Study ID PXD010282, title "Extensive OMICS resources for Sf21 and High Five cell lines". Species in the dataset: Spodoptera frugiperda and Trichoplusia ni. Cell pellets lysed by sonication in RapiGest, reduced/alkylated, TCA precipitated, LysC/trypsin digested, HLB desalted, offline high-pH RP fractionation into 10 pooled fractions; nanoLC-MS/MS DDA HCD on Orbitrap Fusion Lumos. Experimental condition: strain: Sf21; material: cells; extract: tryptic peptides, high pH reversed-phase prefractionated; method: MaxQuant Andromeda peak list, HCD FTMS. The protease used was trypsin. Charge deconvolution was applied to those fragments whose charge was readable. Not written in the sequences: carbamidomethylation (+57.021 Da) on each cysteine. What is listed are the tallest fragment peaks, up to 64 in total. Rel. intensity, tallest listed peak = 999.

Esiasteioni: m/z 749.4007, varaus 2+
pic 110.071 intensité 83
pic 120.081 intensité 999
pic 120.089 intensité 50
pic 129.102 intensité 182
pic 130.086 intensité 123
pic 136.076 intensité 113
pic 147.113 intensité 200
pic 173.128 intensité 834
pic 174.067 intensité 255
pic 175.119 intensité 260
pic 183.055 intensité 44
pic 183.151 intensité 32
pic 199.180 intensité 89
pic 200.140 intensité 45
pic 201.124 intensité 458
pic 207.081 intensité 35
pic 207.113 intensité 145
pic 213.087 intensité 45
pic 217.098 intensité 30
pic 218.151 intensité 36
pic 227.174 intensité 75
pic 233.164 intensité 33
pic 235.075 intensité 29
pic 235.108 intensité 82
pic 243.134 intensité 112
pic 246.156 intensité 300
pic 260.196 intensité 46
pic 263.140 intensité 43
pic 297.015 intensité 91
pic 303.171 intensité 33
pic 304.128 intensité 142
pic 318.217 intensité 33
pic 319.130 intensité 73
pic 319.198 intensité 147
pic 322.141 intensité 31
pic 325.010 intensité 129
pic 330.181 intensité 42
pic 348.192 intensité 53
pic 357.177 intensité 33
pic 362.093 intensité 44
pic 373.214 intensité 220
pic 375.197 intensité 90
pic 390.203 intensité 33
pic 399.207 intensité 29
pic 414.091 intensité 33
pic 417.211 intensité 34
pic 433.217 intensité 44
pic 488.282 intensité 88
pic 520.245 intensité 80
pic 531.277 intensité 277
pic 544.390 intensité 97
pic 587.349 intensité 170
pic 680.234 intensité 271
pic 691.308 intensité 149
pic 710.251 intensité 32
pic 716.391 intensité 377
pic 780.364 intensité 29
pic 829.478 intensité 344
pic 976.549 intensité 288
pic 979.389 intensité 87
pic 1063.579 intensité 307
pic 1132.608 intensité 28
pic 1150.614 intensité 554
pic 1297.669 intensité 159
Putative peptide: SLFSSFLEVLEAR (prob. 99%)
Mods: none | Molecular formula: C69H108N16O21 | Precursor mass error: -0.4 ppm | Share of listed intensity explained: 63% | Bonds covered: 11 of 12 | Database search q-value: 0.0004 | From protein: SFRICE_002207 (LOC118272693, A0A2H1W863) | Position in protein: 13-25 | Residues the ladder does not order: S1-L2
Interpreted peaks: 120.081 is imm. F; 173.128 is a2+; 175.119 is y1+; 201.124 is b2+; 207.113 is internal FS-CO; 217.098 is internal FS-H2O; 235.108 is internal FS; 243.134 is internal LE; 246.156 is y2+; 304.128 is internal FSS-H2O; 322.141 is internal FSS; 330.181 is b3-H2O+; 348.192 is b3+; 375.197 is y3+; 390.203 is internal FLE; 417.211 is b4-H2O+; 488.282 is y4+; 587.349 is y5+; 716.391 is y6+; 829.478 is y7+; 976.549 is y8+; 1063.579 is y9+; 1132.608 is y10-H2O+; 1150.614 is y10+; 1297.669 is y11+